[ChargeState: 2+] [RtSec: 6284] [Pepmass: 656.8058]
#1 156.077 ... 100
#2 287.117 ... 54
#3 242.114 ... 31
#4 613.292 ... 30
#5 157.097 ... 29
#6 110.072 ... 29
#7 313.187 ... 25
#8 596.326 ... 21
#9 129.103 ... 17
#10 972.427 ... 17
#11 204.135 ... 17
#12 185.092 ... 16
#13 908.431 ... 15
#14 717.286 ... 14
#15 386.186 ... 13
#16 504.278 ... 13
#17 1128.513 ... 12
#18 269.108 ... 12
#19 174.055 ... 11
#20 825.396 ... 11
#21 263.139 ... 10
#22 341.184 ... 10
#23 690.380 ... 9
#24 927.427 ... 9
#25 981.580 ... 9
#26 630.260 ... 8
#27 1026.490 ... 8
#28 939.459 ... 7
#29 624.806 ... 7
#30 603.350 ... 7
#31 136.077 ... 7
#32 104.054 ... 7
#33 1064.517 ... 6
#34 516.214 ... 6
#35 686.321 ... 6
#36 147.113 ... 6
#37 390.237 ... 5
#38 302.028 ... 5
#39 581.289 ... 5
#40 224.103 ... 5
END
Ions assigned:
mz,ion
104.054,immonium M
110.072,immonium H
156.077,y1+
157.097,a2+
185.092,b2+
224.103,b3-H2O+
242.114,b3+
269.108,y2-H2O+
287.117,y2+
313.187,a4+
341.184,b4+
386.186,y3+
516.214,internal PGVM[+15.9949]D
581.289,y11-CH4SO++
596.326,y5+
613.292,y11++
624.806,p-CH4SO++
630.260,internal PGVM[+15.9949]DN
717.286,b7+
825.396,y7+
908.431,y8-CH4SO+
927.427,b9+
972.427,y8+
1026.490,b10+
1064.517,y10-CH4SO+
1128.513,y10+
Top candidate: SPGVM[+15.9949]DNPLVMH, probability 99%
Chemical formula: C55H89N15O18S2
Precursor mass error: +1.4 ppm
Explained intensity: 79%
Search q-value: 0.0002
Protein: Myosin-7 (MYH7, P12883)
Position in protein: 680-691
Taxon: Homo sapiens
Observed mass: 1311.597 Da
Peptide ends: one end was not made by the enzyme

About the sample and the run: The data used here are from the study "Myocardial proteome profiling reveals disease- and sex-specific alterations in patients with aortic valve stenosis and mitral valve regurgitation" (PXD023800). The sample was obtained from Homo sapiens. Experimental condition: run type: pooled QC; method: Q Exactive HF-X, label-free data-dependent acquisition, unfractionated. Cleavage enzyme: trypsin. The method of fragmentation was HCD.